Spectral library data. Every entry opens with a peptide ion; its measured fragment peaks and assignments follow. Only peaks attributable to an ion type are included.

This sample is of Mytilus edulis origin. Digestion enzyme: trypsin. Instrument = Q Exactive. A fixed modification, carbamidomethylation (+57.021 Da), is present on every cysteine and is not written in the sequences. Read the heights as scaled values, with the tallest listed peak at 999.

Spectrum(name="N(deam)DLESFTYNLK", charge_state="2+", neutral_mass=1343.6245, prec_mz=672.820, ms2=[
    (102.055, 110, "E immonium"),
    (120.081, 417, "F immonium"),
    (129.102, 373, "y1-H2O"),
    (130.086, 141, "y1-NH3"),
    (136.076, 189, "Y immonium"),
    (147.113, 266, "y1"),
    (201.124, 249, "DL-CO internal"),
    (203.066, 166, "a2"),
    (215.139, 223, "LE-CO internal"),
    (229.118, 98, "DL internal"),
    (231.061, 933, "b2"),
    (243.134, 278, "LE internal"),
    (260.196, 198, "y2"),
    (278.113, 148, "YN internal"),
    (316.150, 192, "a3"),
    (318.145, 107, "SFT-H2O internal"),
    (336.155, 105, "SFT internal"),
    (344.146, 210, "b3"),
    (357.214, 220, "y3-NH3"),
    (374.240, 364, "y3"),
    (379.160, 190, "TYN internal"),
    (445.191, 98, "DLES internal"),
    (537.303, 333, "y4"),
    (638.351, 419, "y5"),
    (785.417, 340, "y6"),
    (855.417, 94, "y7-NH3"),
    (872.450, 999, "y7"),
    (983.485, 198, "y8-H2O"),
    (1001.493, 546, "y8")
])
Reliability: 0.98